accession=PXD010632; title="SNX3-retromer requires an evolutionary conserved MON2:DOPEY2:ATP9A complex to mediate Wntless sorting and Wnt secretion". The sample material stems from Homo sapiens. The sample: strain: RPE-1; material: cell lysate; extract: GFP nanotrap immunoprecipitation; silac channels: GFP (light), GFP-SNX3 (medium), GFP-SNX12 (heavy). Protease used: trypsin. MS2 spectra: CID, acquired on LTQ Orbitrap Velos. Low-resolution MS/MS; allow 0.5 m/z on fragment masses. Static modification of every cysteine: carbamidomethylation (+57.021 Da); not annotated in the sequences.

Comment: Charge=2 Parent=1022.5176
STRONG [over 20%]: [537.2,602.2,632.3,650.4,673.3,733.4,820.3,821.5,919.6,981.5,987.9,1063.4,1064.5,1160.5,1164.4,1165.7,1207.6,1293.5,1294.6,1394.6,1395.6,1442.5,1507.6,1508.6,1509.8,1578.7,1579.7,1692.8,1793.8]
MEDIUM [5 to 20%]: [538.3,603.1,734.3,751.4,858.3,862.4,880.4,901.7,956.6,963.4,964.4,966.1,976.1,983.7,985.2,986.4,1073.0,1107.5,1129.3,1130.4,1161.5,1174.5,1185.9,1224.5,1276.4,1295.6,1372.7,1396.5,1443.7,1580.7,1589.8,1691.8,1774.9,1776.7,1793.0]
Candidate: NHTLALTETGSVFAFGENK(+8)
Conf.: 99%
Modified residues: a heavy SILAC label on K19
Formula: C84[13C]6H138N22[15N]2O30
Calculated monoisotopic mass: 2043.0153 Da
Mass error: +2.6 ppm
Intensity explained: 68%
Bond coverage: 13 of 18
Protein match: Protein RCC2 (RCC2, Q9P258)
Protein positions: 212-230
Precursor neutral mass: 2043.021 Da
Fragment annotation: b5 (537.2), y5 (602.2), b6-H2O (632.3), b6 (650.4), y6 (673.3), b7-H2O (733.4), b7 (751.4), y7 (820.3), y7 M+1 (821.5), b8-H2O (862.4), b8 (880.4), y8 (919.6), b9-H2O (963.4), b9 (981.5), y10 (1063.4), y10 M+1 (1064.5), b11-H2O (1107.5), y11 (1164.4), b12-NH3 (1207.6), b12 (1224.5), y12-NH3 (1276.4), y12 (1293.5), y12 M+1 (1294.6), y13 (1394.6), y13 M+1 (1395.6), b14 (1442.5), b14 M+1 (1443.7), y14 (1507.6), y15 (1578.7), y15 M+1 (1579.7), b15 (1589.8), y16 (1691.8), y16 M+1 (1692.8), y17-H2O (1774.9), y17 (1793.0), y17 M+1 (1793.8)